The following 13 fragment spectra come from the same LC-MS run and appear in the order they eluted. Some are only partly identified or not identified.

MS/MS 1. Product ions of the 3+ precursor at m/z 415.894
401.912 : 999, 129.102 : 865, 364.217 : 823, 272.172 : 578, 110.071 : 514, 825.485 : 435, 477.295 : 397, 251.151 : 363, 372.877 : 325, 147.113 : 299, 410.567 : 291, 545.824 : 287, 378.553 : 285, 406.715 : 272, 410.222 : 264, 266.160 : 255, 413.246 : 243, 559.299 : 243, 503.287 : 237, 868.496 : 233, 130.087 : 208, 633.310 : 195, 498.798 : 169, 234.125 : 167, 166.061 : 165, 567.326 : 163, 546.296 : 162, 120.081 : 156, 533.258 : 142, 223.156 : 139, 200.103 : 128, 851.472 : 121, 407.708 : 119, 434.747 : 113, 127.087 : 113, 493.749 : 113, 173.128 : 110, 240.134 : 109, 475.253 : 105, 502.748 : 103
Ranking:
#1 KLEDKVEQEK: 0.90
Matched intensity: 20%
Marked peaks:
401.912 : 999 none, 129.102 : 865 y1-H2O, 364.217 : 823 none, 272.172 : 578 none, 110.071 : 514 none, 825.485 : 435 none, 477.295 : 397 none, 251.151 : 363 none, 372.877 : 325 none, 147.113 : 299 y1, 410.567 : 291 none, 545.824 : 287 none, 378.553 : 285 none, 406.715 : 272 none, 410.222 : 264 prec-NH3^3, 266.160 : 255 none, 413.246 : 243 none, 559.299 : 243 y9^2, 503.287 : 237 none, 868.496 : 233 none, 130.087 : 208 y1-NH3, 633.310 : 195 none, 498.798 : 169 none, 234.125 : 167 none, 166.061 : 165 none, 567.326 : 163 none, 546.296 : 162 none, 120.081 : 156 none, 533.258 : 142 y4, 223.156 : 139 none, 200.103 : 128 none, 851.472 : 121 none, 407.708 : 119 none, 434.747 : 113 none, 127.087 : 113 none, 493.749 : 113 y8-H2O^2, 173.128 : 110 none, 240.134 : 109 none, 475.253 : 105 none, 502.748 : 103 y8^2

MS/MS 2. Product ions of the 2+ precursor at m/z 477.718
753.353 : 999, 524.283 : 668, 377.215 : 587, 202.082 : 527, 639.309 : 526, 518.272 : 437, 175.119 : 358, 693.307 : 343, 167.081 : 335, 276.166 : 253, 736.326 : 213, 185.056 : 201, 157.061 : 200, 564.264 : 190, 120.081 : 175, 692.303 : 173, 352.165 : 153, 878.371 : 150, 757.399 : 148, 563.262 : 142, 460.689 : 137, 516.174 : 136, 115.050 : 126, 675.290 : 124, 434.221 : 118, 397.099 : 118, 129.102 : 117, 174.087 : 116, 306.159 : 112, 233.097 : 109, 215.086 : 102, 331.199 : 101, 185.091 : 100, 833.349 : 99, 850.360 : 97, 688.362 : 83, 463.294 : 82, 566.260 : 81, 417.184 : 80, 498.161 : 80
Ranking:
#1 SNNDFTTR: 0.99
Matched intensity: 52%
Marked peaks:
753.353 : 999 y6, 524.283 : 668 y4, 377.215 : 587 y3, 202.082 : 527 b2, 639.309 : 526 y5, 518.272 : 437 none, 175.119 : 358 y1, 693.307 : 343 none, 167.081 : 335 none, 276.166 : 253 y2, 736.326 : 213 y6-NH3, 185.056 : 201 b2-NH3, 157.061 : 200 none, 564.264 : 190 none, 120.081 : 175 Imm-F, 692.303 : 173 none, 352.165 : 153 none, 878.371 : 150 none, 757.399 : 148 none, 563.262 : 142 none, 460.689 : 137 none, 516.174 : 136 none, 115.050 : 126 none, 675.290 : 124 none, 434.221 : 118 none, 397.099 : 118 none, 129.102 : 117 none, 174.087 : 116 a2, 306.159 : 112 none, 233.097 : 109 none, 215.086 : 102 none, 331.199 : 101 none, 185.091 : 100 none, 833.349 : 99 none, 850.360 : 97 none, 688.362 : 83 none, 463.294 : 82 none, 566.260 : 81 none, 417.184 : 80 none, 498.161 : 80 none

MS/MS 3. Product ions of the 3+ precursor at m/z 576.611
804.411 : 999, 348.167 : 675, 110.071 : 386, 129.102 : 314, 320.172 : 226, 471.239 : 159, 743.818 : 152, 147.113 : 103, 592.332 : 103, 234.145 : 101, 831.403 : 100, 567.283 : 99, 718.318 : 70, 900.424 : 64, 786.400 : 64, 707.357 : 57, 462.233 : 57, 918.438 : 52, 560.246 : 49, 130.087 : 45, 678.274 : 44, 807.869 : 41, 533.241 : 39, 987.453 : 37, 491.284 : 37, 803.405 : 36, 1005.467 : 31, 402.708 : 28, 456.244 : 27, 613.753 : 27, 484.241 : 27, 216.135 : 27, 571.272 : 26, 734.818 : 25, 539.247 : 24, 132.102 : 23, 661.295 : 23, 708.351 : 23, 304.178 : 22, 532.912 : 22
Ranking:
#1 LKSDEDEERVHEEL: 0.60
#2 none of these: 0.40
Marked peaks:
804.411 : 999 none, 348.167 : 675 none, 110.071 : 386 Imm-H, 129.102 : 314 none, 320.172 : 226 none, 471.239 : 159 none, 743.818 : 152 y12^2, 147.113 : 103 none, 592.332 : 103 none, 234.145 : 101 none, 831.403 : 100 none, 567.283 : 99 none, 718.318 : 70 none, 900.424 : 64 none, 786.400 : 64 none, 707.357 : 57 none, 462.233 : 57 none, 918.438 : 52 none, 560.246 : 49 none, 130.087 : 45 none, 678.274 : 44 none, 807.869 : 41 y13^2, 533.241 : 39 none, 987.453 : 37 none, 491.284 : 37 none, 803.405 : 36 none, 1005.467 : 31 none, 402.708 : 28 none, 456.244 : 27 none, 613.753 : 27 none, 484.241 : 27 none, 216.135 : 27 none, 571.272 : 26 none, 734.818 : 25 y12-H2O^2, 539.247 : 24 none, 132.102 : 23 y1, 661.295 : 23 b11-NH3^2, 708.351 : 23 none, 304.178 : 22 none, 532.912 : 22 none

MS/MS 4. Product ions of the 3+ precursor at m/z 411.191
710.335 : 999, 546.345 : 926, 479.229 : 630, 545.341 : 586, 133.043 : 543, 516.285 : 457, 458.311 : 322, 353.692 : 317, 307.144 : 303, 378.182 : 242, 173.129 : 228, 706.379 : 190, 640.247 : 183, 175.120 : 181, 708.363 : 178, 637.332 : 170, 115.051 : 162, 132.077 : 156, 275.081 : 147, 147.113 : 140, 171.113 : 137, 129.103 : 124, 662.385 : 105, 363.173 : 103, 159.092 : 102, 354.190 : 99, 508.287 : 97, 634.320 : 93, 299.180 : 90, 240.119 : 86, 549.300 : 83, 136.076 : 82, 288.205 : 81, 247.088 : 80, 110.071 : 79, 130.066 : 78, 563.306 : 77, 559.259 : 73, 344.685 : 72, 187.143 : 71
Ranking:
#1 NWHDSITAC(+57.02)K: 0.99
Matched intensity: 28%
Marked peaks:
710.335 : 999 none, 546.345 : 926 none, 479.229 : 630 y4, 545.341 : 586 none, 133.043 : 543 Imm-C(cam), 516.285 : 457 none, 458.311 : 322 none, 353.692 : 317 none, 307.144 : 303 y2, 378.182 : 242 y3, 173.129 : 228 none, 706.379 : 190 none, 640.247 : 183 b5, 175.120 : 181 none, 708.363 : 178 none, 637.332 : 170 none, 115.051 : 162 none, 132.077 : 156 none, 275.081 : 147 none, 147.113 : 140 y1, 171.113 : 137 none, 129.103 : 124 y1-H2O, 662.385 : 105 none, 363.173 : 103 none, 159.092 : 102 Imm-W, 354.190 : 99 none, 508.287 : 97 none, 634.320 : 93 none, 299.180 : 90 none, 240.119 : 86 y4^2, 549.300 : 83 none, 136.076 : 82 none, 288.205 : 81 none, 247.088 : 80 none, 110.071 : 79 Imm-H, 130.066 : 78 none, 563.306 : 77 none, 559.259 : 73 y9^2, 344.685 : 72 none, 187.143 : 71 none

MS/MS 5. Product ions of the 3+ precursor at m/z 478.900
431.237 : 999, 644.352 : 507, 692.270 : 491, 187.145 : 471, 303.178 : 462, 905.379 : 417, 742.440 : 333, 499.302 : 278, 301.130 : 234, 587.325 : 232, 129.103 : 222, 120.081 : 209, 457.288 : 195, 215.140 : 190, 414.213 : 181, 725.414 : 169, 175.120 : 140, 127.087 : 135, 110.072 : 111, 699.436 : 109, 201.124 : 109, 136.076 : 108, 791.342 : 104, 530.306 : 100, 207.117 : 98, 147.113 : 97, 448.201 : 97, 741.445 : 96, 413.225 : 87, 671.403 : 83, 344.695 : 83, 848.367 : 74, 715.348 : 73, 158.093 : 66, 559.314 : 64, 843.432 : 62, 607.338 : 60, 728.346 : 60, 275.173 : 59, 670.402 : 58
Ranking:
#1 YHFEDVGGVQGAR: 0.99
Matched intensity: 60%
Marked peaks:
431.237 : 999 y4, 644.352 : 507 y7, 692.270 : 491 b5, 187.145 : 471 none, 303.178 : 462 y3, 905.379 : 417 b8, 742.440 : 333 none, 499.302 : 278 none, 301.130 : 234 b2, 587.325 : 232 y6, 129.103 : 222 none, 120.081 : 209 Imm-F, 457.288 : 195 none, 215.140 : 190 none, 414.213 : 181 y4-NH3, 725.414 : 169 none, 175.120 : 140 y1, 127.087 : 135 none, 110.072 : 111 Imm-H, 699.436 : 109 none, 201.124 : 109 none, 136.076 : 108 Imm-Y, 791.342 : 104 b6, 530.306 : 100 y5, 207.117 : 98 none, 147.113 : 97 none, 448.201 : 97 b3, 741.445 : 96 none, 413.225 : 87 y4-H2O, 671.403 : 83 none, 344.695 : 83 none, 848.367 : 74 b7, 715.348 : 73 none, 158.093 : 66 y1-NH3, 559.314 : 64 none, 843.432 : 62 none, 607.338 : 60 none, 728.346 : 60 none, 275.173 : 59 none, 670.402 : 58 none

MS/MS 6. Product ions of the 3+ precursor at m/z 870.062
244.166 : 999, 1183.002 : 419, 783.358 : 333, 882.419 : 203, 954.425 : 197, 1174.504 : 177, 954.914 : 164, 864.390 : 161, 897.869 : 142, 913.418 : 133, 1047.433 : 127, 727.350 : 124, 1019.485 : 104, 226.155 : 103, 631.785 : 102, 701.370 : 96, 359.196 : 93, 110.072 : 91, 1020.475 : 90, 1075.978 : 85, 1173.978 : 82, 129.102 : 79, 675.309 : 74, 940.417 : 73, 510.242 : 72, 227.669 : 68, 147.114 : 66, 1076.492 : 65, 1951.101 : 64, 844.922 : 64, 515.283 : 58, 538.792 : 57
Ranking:
#1 RPNNWDVHQDSNC(+57.02)NGIWGVDPK: 0.99
Matched intensity: 82%
Marked peaks:
244.166 : 999 y2, 1183.002 : 419 b20^2, 783.358 : 333 b6, 882.419 : 203 b7, 954.425 : 197 b16^2, 1174.504 : 177 b20-NH3^2, 954.914 : 164 none, 864.390 : 161 prec-NH3^3, 897.869 : 142 b15^2, 913.418 : 133 y16^2, 1047.433 : 127 b17^2, 727.350 : 124 none, 1019.485 : 104 b8, 226.155 : 103 y2-H2O, 631.785 : 102 b10^2, 701.370 : 96 y6, 359.196 : 93 y3, 110.072 : 91 Imm-H, 1020.475 : 90 none, 1075.978 : 85 b18^2, 1173.978 : 82 none, 129.102 : 79 y1-H2O, 675.309 : 74 b11^2, 940.417 : 73 none, 510.242 : 72 b8^2, 227.669 : 68 none, 147.114 : 66 y1, 1076.492 : 65 none, 1951.101 : 64 none, 844.922 : 64 none, 515.283 : 58 y5, 538.792 : 57 none

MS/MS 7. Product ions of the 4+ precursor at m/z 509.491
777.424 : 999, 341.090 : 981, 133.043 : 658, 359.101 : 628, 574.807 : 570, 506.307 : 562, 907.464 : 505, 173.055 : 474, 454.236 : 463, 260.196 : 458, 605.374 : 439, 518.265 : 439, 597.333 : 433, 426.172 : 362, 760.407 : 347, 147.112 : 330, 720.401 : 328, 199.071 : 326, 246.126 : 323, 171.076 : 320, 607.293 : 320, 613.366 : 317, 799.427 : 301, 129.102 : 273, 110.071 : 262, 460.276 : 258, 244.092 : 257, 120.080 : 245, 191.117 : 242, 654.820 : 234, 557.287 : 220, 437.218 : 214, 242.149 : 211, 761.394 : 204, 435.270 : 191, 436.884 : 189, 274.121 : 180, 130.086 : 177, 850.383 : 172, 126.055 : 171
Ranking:
#1 HSSNPPLESHVGWVMDSR: 0.60
#2 KLC(+57.02)NSQSYYNGDPFITK: 0.20
#3 none of these: 0.20
The evidence is split between these peptides.
Marked peaks (first sequence):
777.424 : 999 none, 341.090 : 981 none, 133.043 : 658 none, 359.101 : 628 none, 574.807 : 570 none, 506.307 : 562 none, 907.464 : 505 none, 173.055 : 474 none, 454.236 : 463 none, 260.196 : 458 none, 605.374 : 439 none, 518.265 : 439 none, 597.333 : 433 none, 426.172 : 362 b4, 760.407 : 347 none, 147.112 : 330 none, 720.401 : 328 none, 199.071 : 326 none, 246.126 : 323 none, 171.076 : 320 none, 607.293 : 320 y5, 613.366 : 317 none, 799.427 : 301 none, 129.102 : 273 none, 110.071 : 262 Imm-H, 460.276 : 258 none, 244.092 : 257 none, 120.080 : 245 none, 191.117 : 242 none, 654.820 : 234 none, 557.287 : 220 none, 437.218 : 214 none, 242.149 : 211 none, 761.394 : 204 none, 435.270 : 191 none, 436.884 : 189 none, 274.121 : 180 none, 130.086 : 177 none, 850.383 : 172 y7, 126.055 : 171 none

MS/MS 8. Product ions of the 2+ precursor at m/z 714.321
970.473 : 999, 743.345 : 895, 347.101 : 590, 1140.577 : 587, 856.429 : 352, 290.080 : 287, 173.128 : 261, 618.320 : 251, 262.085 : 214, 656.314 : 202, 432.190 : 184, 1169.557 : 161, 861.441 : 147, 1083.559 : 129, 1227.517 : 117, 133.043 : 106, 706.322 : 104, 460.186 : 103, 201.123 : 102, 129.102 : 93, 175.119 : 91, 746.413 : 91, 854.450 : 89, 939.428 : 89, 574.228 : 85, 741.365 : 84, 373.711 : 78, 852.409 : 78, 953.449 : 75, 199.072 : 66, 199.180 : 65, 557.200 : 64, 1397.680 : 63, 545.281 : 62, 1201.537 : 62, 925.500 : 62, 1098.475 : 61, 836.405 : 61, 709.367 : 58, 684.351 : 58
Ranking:
#1 SIEDMTEEAFQK: 0.90
Matched intensity: 10%
Marked peaks:
970.473 : 999 none, 743.345 : 895 none, 347.101 : 590 none, 1140.577 : 587 none, 856.429 : 352 none, 290.080 : 287 none, 173.128 : 261 a2, 618.320 : 251 none, 262.085 : 214 none, 656.314 : 202 none, 432.190 : 184 none, 1169.557 : 161 none, 861.441 : 147 none, 1083.559 : 129 none, 1227.517 : 117 y10, 133.043 : 106 none, 706.322 : 104 none, 460.186 : 103 none, 201.123 : 102 b2, 129.102 : 93 y1-H2O, 175.119 : 91 none, 746.413 : 91 none, 854.450 : 89 none, 939.428 : 89 none, 574.228 : 85 none, 741.365 : 84 none, 373.711 : 78 none, 852.409 : 78 y7, 953.449 : 75 none, 199.072 : 66 none, 199.180 : 65 none, 557.200 : 64 none, 1397.680 : 63 none, 545.281 : 62 none, 1201.537 : 62 none, 925.500 : 62 none, 1098.475 : 61 y9, 836.405 : 61 none, 709.367 : 58 none, 684.351 : 58 none
Apparently also in the isolation window: ARPFPDGLAEDIDKGEVSAR, 3+, precursor 715.03. Ions: y1 175.12, y6 618.32, b6 684.35, b7 741.37, y7 746.41, b8 854.45, y8 861.44, b11 1169.56

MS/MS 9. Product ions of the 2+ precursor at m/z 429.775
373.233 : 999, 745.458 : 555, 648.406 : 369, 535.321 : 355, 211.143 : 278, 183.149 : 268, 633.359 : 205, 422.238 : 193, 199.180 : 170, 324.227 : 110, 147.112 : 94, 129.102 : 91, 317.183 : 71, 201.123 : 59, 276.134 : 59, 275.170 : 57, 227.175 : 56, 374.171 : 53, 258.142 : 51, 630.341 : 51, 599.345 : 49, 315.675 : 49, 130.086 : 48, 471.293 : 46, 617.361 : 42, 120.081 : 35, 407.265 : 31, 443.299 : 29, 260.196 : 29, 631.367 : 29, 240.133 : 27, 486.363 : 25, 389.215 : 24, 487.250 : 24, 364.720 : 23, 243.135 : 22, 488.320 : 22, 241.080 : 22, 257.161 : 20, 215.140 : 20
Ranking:
#1 IPLIFQK: 0.99
Matched intensity: 82%
Marked peaks:
373.233 : 999 y6^2, 745.458 : 555 y6, 648.406 : 369 y5, 535.321 : 355 y4, 211.143 : 278 b2, 183.149 : 268 a2, 633.359 : 205 none, 422.238 : 193 y3, 199.180 : 170 int LI-CO, 324.227 : 110 b3, 147.112 : 94 y1, 129.102 : 91 y1-H2O, 317.183 : 71 none, 201.123 : 59 none, 276.134 : 59 int FQ, 275.170 : 57 y2, 227.175 : 56 int LI, 374.171 : 53 none, 258.142 : 51 y2-NH3, 630.341 : 51 none, 599.345 : 49 none, 315.675 : 49 none, 130.086 : 48 y1-NH3, 471.293 : 46 int PLIF, 617.361 : 42 none, 120.081 : 35 Imm-F, 407.265 : 31 none, 443.299 : 29 none, 260.196 : 29 none, 631.367 : 29 none, 240.133 : 27 none, 486.363 : 25 none, 389.215 : 24 int IFQ, 487.250 : 24 none, 364.720 : 23 y6-NH3^2, 243.135 : 22 none, 488.320 : 22 none, 241.080 : 22 none, 257.161 : 20 y2-H2O, 215.140 : 20 none

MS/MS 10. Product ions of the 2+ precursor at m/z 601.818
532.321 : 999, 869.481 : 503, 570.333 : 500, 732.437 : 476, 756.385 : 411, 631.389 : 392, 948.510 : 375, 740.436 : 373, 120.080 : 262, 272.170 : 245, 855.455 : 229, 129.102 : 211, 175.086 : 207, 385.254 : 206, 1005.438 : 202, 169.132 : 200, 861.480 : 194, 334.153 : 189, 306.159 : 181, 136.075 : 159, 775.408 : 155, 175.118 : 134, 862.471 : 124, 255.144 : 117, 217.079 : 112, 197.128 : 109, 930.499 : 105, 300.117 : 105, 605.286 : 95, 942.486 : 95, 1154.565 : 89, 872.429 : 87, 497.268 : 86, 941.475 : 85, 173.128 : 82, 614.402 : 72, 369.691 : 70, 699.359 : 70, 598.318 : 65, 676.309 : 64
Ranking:
#1 FWEGLPAQVR: 0.90
Matched intensity: 25%
Marked peaks:
532.321 : 999 none, 869.481 : 503 y8, 570.333 : 500 y5, 732.437 : 476 none, 756.385 : 411 none, 631.389 : 392 none, 948.510 : 375 none, 740.436 : 373 y7, 120.080 : 262 Imm-F, 272.170 : 245 none, 855.455 : 229 none, 129.102 : 211 none, 175.086 : 207 none, 385.254 : 206 none, 1005.438 : 202 none, 169.132 : 200 none, 861.480 : 194 none, 334.153 : 189 b2, 306.159 : 181 a2, 136.075 : 159 none, 775.408 : 155 none, 175.118 : 134 y1, 862.471 : 124 none, 255.144 : 117 none, 217.079 : 112 none, 197.128 : 109 none, 930.499 : 105 none, 300.117 : 105 none, 605.286 : 95 none, 942.486 : 95 none, 1154.565 : 89 none, 872.429 : 87 none, 497.268 : 86 none, 941.475 : 85 none, 173.128 : 82 none, 614.402 : 72 none, 369.691 : 70 none, 699.359 : 70 none, 598.318 : 65 none, 676.309 : 64 none

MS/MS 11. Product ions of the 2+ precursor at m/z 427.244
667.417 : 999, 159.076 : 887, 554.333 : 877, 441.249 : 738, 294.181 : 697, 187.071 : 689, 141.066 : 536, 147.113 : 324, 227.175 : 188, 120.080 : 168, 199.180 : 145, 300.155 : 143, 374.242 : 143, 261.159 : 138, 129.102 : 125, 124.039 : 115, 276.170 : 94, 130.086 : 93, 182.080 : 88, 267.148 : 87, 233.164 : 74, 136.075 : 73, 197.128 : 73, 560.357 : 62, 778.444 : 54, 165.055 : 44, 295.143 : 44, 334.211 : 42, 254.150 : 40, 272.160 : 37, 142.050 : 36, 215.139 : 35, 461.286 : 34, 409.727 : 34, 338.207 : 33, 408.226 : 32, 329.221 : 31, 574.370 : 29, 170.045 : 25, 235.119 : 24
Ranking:
#1 GEILFFK: 0.99
Matched intensity: 84%
Marked peaks:
667.417 : 999 y5, 159.076 : 887 a2, 554.333 : 877 y4, 441.249 : 738 y3, 294.181 : 697 y2, 187.071 : 689 b2, 141.066 : 536 none, 147.113 : 324 y1, 227.175 : 188 int IL, 120.080 : 168 Imm-F, 199.180 : 145 int IL-CO, 300.155 : 143 b3, 374.242 : 143 int ILF, 261.159 : 138 int LF, 129.102 : 125 y1-H2O, 124.039 : 115 none, 276.170 : 94 y2-H2O, 130.086 : 93 y1-NH3, 182.080 : 88 none, 267.148 : 87 int FF-CO, 233.164 : 74 int LF-CO, 136.075 : 73 none, 197.128 : 73 none, 560.357 : 62 none, 778.444 : 54 y6-H2O, 165.055 : 44 none, 295.143 : 44 int FF, 334.211 : 42 y5^2, 254.150 : 40 none, 272.160 : 37 a3, 142.050 : 36 none, 215.139 : 35 none, 461.286 : 34 none, 409.727 : 34 none, 338.207 : 33 none, 408.226 : 32 int LFF, 329.221 : 31 none, 574.370 : 29 none, 170.045 : 25 none, 235.119 : 24 none

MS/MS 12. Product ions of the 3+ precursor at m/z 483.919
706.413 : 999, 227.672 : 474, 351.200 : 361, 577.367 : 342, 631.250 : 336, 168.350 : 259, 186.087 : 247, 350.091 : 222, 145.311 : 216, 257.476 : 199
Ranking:
#1 NAAENMLEILGFK: 0.90
Matched intensity: 63%
Marked peaks:
706.413 : 999 y6, 227.672 : 474 none, 351.200 : 361 y3, 577.367 : 342 y5, 631.250 : 336 b6, 168.350 : 259 none, 186.087 : 247 b2, 350.091 : 222 none, 145.311 : 216 none, 257.476 : 199 none

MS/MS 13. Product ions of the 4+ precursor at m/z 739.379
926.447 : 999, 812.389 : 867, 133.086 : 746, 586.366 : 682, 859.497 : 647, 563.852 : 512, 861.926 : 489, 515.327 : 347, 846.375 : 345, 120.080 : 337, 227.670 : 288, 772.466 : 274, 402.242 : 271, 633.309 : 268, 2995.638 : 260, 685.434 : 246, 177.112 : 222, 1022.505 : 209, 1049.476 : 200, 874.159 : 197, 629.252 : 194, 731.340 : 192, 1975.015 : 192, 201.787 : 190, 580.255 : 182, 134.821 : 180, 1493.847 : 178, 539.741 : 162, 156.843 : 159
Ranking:
#1 (-17.03)-QSPEHNLTHPELSVAVEMLSSVALINR: 0.90
Matched intensity: 48%
Marked peaks:
926.447 : 999 b17^2, 812.389 : 867 b15^2, 133.086 : 746 none, 586.366 : 682 y5, 859.497 : 647 y8, 563.852 : 512 none, 861.926 : 489 b16^2, 515.327 : 347 y4, 846.375 : 345 none, 120.080 : 337 none, 227.670 : 288 none, 772.466 : 274 y7, 402.242 : 271 y3, 633.309 : 268 none, 2995.638 : 260 none, 685.434 : 246 y6, 177.112 : 222 none, 1022.505 : 209 none, 1049.476 : 200 none, 874.159 : 197 none, 629.252 : 194 none, 731.340 : 192 none, 1975.015 : 192 none, 201.787 : 190 none, 580.255 : 182 none, 134.821 : 180 none, 1493.847 : 178 none, 539.741 : 162 none, 156.843 : 159 none

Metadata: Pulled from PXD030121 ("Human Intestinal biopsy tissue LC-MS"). Species: Homo sapiens. The sample: material: colon biopsy tissue; clinical group: severe ulcerative colitis; treatment: none (no infliximab history). Proteins were subjected to digestion with trypsin. Note that the data were acquired on Orbitrap Exploris 480 with HCD fragmentation.